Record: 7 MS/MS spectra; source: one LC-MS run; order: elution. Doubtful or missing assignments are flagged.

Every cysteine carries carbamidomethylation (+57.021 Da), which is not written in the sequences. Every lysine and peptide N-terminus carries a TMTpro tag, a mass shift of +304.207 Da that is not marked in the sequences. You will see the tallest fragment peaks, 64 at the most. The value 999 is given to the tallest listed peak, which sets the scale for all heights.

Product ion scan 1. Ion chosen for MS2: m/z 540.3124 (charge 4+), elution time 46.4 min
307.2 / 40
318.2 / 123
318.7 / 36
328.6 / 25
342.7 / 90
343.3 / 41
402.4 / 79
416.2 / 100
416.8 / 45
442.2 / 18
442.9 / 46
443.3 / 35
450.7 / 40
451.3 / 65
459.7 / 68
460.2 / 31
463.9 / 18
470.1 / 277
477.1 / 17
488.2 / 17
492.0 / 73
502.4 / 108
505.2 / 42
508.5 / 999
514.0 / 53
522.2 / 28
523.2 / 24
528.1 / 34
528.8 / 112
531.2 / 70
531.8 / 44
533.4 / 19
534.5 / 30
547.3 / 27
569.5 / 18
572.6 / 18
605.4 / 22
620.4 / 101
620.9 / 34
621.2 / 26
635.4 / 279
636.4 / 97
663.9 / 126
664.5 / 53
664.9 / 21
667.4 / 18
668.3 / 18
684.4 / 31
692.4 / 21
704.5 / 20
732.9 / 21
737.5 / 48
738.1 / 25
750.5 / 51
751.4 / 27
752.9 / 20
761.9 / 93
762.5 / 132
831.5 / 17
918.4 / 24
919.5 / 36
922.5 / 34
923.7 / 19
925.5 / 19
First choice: unknown

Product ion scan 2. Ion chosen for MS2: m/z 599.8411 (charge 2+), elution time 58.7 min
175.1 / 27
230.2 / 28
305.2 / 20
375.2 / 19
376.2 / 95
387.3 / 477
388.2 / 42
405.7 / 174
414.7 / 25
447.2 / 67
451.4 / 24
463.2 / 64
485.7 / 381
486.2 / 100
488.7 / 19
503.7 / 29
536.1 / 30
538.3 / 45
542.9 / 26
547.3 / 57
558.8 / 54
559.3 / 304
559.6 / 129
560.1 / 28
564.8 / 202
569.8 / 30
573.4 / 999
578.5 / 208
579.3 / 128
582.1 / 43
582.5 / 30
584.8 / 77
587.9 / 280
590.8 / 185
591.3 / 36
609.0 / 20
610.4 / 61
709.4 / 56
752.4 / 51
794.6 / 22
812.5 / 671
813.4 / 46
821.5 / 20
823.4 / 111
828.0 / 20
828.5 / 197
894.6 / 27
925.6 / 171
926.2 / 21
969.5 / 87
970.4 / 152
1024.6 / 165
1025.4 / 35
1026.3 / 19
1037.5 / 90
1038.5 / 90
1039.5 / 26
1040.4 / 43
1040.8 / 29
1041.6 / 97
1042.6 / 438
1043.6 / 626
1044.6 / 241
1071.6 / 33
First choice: ASFTELAR
How sure: 0.35
Peak labels: y1 175.1, b1 376.2, b2 463.2, a3 582.5, parent-H2O++ 590.8, b3 610.4, y7 823.4, a6 925.6, b7 1024.6, b7 13C 1025.4

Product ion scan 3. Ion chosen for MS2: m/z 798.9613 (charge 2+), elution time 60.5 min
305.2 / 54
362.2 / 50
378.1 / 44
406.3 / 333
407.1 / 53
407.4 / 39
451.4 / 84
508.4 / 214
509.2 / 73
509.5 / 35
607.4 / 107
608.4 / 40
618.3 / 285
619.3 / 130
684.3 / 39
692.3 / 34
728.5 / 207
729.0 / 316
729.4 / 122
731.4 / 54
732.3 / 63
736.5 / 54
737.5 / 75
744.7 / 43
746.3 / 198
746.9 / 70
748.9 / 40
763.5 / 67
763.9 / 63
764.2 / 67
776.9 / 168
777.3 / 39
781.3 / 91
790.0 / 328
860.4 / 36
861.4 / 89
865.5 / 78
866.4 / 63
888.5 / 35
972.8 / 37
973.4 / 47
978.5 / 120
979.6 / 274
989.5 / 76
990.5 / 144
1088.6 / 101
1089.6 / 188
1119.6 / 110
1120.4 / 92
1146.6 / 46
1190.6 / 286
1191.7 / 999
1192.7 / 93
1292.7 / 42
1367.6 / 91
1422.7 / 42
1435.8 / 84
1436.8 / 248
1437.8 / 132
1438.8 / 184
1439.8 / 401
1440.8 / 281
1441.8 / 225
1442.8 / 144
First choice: no confident match

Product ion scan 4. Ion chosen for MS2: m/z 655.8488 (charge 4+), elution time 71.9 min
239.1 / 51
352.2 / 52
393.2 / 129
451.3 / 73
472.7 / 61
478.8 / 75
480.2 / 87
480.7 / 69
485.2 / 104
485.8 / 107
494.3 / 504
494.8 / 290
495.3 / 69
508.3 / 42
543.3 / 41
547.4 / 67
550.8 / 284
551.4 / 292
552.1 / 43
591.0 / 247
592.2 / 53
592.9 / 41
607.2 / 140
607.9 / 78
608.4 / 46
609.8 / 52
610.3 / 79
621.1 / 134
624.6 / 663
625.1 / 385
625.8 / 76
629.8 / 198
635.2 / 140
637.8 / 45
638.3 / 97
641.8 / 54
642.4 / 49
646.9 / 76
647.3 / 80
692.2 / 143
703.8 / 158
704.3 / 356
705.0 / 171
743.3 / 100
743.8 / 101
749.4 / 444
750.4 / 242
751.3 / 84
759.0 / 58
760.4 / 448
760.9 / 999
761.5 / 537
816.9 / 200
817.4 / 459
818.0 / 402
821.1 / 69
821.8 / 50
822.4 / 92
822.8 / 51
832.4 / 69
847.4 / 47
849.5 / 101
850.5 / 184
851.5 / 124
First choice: unidentified

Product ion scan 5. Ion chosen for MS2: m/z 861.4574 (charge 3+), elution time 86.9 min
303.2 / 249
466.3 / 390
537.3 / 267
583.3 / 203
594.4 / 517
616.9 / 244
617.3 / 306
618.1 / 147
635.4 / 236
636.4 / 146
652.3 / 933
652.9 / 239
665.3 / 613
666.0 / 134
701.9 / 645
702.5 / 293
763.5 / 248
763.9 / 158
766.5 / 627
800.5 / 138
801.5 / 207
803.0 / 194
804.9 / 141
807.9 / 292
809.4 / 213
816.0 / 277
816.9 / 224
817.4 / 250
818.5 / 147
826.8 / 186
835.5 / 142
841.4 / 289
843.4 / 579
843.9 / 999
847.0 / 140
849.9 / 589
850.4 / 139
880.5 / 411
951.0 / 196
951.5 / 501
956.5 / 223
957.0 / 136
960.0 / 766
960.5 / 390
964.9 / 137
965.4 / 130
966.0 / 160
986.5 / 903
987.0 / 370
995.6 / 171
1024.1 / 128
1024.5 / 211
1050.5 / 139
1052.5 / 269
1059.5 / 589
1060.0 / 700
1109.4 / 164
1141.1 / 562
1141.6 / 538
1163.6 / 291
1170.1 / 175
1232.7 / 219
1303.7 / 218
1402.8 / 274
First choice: no reliable match

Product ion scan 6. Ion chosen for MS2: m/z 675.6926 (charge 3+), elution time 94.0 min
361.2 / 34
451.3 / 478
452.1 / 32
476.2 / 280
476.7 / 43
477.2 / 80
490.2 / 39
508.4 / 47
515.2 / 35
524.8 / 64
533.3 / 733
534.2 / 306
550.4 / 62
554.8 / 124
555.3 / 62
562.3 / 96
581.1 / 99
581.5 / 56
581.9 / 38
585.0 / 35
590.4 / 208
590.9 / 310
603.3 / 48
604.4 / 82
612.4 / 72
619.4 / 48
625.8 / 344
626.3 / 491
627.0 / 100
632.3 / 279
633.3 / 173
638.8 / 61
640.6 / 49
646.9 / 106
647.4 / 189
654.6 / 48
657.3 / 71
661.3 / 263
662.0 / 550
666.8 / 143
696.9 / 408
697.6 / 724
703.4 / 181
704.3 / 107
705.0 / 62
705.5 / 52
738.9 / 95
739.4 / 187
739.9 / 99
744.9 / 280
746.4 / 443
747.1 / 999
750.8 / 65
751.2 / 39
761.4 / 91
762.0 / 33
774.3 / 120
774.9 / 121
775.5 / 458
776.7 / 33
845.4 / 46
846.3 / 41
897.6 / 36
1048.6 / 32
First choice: EQYRRAAAELDGWR
How sure: 0.25
Peak labels: y2 361.2, y4-H2O 515.2, y4 533.3, b6++ 554.8, b2 562.3, b7++ 590.4, b8++ 626.3, a3 697.6, b10++ 747.1, y6 775.5, y6 13C 776.7

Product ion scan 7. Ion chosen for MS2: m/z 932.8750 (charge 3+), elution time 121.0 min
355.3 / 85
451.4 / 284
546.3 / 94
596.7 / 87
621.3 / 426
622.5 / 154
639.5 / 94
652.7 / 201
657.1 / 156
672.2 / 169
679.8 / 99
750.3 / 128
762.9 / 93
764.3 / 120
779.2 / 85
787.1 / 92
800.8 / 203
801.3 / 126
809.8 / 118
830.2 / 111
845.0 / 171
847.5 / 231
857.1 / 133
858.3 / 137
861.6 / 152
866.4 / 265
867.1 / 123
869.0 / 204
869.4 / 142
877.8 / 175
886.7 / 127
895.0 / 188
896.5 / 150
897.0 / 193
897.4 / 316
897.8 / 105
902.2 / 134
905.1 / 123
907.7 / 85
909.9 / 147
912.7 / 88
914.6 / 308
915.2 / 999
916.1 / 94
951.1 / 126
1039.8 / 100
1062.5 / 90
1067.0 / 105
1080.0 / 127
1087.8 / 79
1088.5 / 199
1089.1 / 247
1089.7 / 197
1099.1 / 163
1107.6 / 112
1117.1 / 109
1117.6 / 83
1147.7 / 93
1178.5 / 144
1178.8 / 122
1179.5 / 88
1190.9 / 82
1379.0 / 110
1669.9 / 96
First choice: unassigned

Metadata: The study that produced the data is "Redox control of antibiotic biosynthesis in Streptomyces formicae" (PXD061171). Organism of origin: Streptomyces formicae. Sample details: material: whole-cell biomass; medium: SFM agar; time: 5 days growth. The protease used was trypsin. Spectra were recorded on Orbitrap Eclipse using CID fragmentation. Fragments were measured at unit resolution, so match them within 0.5 m/z.